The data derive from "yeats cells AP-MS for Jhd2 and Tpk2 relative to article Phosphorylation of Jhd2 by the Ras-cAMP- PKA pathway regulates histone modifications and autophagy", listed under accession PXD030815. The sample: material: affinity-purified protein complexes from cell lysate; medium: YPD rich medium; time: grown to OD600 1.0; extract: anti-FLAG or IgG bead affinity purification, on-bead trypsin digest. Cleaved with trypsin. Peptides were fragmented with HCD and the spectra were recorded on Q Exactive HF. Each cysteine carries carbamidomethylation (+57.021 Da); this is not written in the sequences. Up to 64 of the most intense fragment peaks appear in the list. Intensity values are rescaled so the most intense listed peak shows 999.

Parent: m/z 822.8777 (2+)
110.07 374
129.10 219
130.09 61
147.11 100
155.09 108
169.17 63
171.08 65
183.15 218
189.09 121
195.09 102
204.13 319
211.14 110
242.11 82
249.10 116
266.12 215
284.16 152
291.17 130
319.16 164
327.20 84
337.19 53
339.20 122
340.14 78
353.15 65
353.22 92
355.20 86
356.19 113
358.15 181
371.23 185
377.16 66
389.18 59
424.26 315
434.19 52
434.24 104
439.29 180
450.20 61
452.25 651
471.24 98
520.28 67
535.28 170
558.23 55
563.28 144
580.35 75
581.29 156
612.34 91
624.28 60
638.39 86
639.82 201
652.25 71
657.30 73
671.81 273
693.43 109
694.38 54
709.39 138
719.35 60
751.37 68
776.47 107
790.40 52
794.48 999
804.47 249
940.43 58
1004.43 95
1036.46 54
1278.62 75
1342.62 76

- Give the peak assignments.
  110.07: immonium H; 204.13: y_2; 129.10: y_1-H2O; 266.12: b_2; 319.16: y_3; 249.10: b_2-NH3; 147.11: y_1; 751.37: b_7; 377.16: b_3-H2O; 130.09: y_1-NH3; 1036.46: y_10; 434.19: y_4

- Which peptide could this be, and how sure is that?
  {"HQETLAAIESMDN(+0.98)GK": "almost certain"}

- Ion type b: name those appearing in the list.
  b2 and b7.

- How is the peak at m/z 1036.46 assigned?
  Peak at m/z 1036.46, assigned y_10: the last 10 residues (AAIESMDNGK), charge 1+.

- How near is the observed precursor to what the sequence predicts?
  Calculated m/z: 822.8803; error: -3.2 ppm.